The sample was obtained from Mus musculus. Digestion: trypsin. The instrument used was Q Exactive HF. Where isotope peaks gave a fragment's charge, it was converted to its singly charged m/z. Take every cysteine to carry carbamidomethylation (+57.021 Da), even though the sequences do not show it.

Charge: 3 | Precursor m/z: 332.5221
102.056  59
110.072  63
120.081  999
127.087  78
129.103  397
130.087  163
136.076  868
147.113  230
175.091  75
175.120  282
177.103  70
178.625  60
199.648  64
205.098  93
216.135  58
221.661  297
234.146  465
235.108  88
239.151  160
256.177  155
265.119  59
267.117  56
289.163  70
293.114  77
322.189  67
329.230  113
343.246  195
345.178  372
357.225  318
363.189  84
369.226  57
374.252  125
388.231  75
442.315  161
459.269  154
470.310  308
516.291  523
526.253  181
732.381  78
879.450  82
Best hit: VRTIYESK, probability 99%
Mods: none
Elemental formula: C44H74N12O14
Precursor mass error: -0.3 ppm
Cleavages seen: 6 of 7
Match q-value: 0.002
Protein: H/ACA ribonucleoprotein complex subunit DKC1 (Dkc1, Q9ESX5)
Organism: Mus musculus
Precursor neutral mass: 994.544 Da
Fragment assignments:
136.076 → Y immonium
234.146 → y2
129.103 → y1-H2O
345.178 → y3-H2O
357.225 → b3
470.310 → b4
147.113 → y1
526.253 → y4
130.087 → y1-NH3
442.315 → a4
239.151 → b2-NH3
256.177 → b2
329.230 → a3
363.189 → y3
293.114 → internal YE
265.119 → internal YE-CO
102.056 → E immonium
216.135 → y2-H2O